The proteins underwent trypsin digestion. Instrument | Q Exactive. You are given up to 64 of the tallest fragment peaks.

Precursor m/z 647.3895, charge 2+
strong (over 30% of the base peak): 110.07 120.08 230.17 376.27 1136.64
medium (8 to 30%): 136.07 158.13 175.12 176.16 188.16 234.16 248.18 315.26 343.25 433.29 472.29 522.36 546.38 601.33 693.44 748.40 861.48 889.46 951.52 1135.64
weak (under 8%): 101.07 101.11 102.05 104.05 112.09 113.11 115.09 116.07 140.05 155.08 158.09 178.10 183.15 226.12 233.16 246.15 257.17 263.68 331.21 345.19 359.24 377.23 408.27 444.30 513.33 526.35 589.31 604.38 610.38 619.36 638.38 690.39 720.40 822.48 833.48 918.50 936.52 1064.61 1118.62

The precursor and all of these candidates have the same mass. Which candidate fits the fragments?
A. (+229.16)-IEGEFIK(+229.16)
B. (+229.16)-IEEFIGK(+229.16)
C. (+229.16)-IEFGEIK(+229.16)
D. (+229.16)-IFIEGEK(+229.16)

B ((+229.16)-IEEFIGK(+229.16)). Number of matched b and y ions: 6 for A, 12 for B, 7 for C and 4 for D.

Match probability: 0.99
Identified fragments: 102.05 is E immonium | 120.08 is F immonium | 230.17 is cleaved tag | 315.26 is a1+ | 343.25 is b1+ | 359.24 is y1-NH3+ | 376.27 is y1+ | 433.29 is y2+ | 444.30 is a2+ | 472.29 is b2+ | 546.38 is y3+ | 601.33 is b3+ | 638.38 is parent-H2O++ | 693.44 is y4+ | 720.40 is a4+ | 748.40 is b4+ | 822.48 is y5+ | 861.48 is b5+ | 918.50 is b6+ | 951.52 is y6+